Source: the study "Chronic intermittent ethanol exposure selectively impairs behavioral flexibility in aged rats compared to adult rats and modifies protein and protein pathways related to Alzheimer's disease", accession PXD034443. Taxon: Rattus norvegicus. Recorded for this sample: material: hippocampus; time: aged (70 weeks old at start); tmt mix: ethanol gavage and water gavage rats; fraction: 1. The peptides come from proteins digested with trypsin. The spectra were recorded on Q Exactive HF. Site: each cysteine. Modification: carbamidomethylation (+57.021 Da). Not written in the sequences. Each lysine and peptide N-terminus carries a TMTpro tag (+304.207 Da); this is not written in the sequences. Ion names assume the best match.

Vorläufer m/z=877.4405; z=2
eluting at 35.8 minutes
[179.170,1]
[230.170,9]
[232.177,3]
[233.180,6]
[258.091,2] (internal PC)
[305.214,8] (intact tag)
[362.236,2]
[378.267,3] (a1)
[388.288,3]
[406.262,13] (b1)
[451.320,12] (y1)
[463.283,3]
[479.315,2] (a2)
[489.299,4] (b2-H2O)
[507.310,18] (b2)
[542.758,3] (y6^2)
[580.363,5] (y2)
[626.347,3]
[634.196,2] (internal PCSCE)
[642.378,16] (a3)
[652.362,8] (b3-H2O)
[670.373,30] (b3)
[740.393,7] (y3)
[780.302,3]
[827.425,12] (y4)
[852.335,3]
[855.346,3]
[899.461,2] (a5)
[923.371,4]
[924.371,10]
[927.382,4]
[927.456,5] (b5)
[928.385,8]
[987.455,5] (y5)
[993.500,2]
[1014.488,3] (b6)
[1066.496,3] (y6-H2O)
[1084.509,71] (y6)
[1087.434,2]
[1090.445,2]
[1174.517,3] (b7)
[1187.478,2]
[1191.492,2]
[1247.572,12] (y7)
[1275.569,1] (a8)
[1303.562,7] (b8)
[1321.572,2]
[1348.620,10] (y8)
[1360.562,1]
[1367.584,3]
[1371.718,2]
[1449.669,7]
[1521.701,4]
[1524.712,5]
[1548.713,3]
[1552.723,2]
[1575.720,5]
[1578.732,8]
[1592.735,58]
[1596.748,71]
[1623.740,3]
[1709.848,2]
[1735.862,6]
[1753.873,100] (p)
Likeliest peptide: TTYPCSCEK
Estimated confidence: 99%
Next best: none found
Chemical formula: C62[13C]14H122N14[15N]4O24S2
Calculated mass: 1752.8672 Da
Bond coverage: 8 of 8
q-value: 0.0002
Taxon: Rattus norvegicus